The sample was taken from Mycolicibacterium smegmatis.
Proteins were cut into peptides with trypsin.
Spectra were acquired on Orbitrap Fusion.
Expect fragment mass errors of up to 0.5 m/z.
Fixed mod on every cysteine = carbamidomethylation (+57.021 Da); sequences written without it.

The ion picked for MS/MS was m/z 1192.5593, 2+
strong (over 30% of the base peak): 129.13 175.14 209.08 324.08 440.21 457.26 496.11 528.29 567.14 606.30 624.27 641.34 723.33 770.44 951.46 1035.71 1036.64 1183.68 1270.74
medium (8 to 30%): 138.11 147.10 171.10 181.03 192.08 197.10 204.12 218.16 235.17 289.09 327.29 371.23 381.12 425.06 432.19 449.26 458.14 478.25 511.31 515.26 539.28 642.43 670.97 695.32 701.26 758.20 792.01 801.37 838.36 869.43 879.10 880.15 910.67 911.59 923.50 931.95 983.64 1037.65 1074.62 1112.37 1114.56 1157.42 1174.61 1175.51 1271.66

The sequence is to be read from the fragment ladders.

Neutral precursor mass: 2383.104 Da, from m/z 1192.5593 at charge 2+.

y series, read from the C-terminus, beginning at water plus a proton (19.018):
y1 175.14: +156.12 = R
y? 457.26: +282.12 = a stretch that the mass alone does not identify
y? 528.29: +71.03 = A
y? 641.34: +113.05 = L/I
y? 770.44: +129.10 = E
y? 869.43: +98.99 = V
y? 983.64: +114.21 = N
y? 1270.74: +287.10 = perhaps M + R, or T + W (order unknown)
Gap from the last y ion to MH+: 1113.37 = a stretch that the mass alone does not identify

b series, N-terminal residue first, counted from a proton (1.007):
b2 209.08: +208.07 = perhaps A + H (order unknown)
b3 324.08: +115.00 = D
b4 381.12: +57.04 = G
b5 496.11: +114.99 = D
b6 567.14: +71.03 = A
b7 624.27: +57.13 = G
b8 723.33: +99.06 = V
b9 838.36: +115.03 = D
b10 951.46: +113.10 = L/I
b11 1114.56: +163.10 = Y

Sequence with mass gaps: {208.07}DGDAGVDLY{287.10}NVELA{282.12}R. L is written for L/I.

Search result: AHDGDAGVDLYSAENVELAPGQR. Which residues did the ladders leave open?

The gap of 208.07 is AH, calculated 208.096.
The gap of 287.10 is SAE, calculated 287.112.
The gap of 282.12 is PGQ, calculated 282.133.
The whole peptide comes to 2383.104 Da, against 2383.104 measured.

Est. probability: 0.99
Fragment ions: y1 = 175.14; b2 = 209.08; b3 = 324.08; b4 = 381.12; y4-NH3 = 440.21; y4 = 457.26; y4 isotope = 458.14; b5-H2O = 478.25; b5 = 496.11; y5-NH3 = 511.31; y5 = 528.29; a6 = 539.28; b6 = 567.14; b7-H2O = 606.30; b7 = 624.27; y6 = 641.34; y6 isotope = 642.43; a8 = 695.32; b8 = 723.33; y7 = 770.44; b9 = 838.36; y8 = 869.43; a10 = 923.50; b10 = 951.46; y9 = 983.64; b11 = 1114.56; y12 = 1270.74; y12 isotope = 1271.66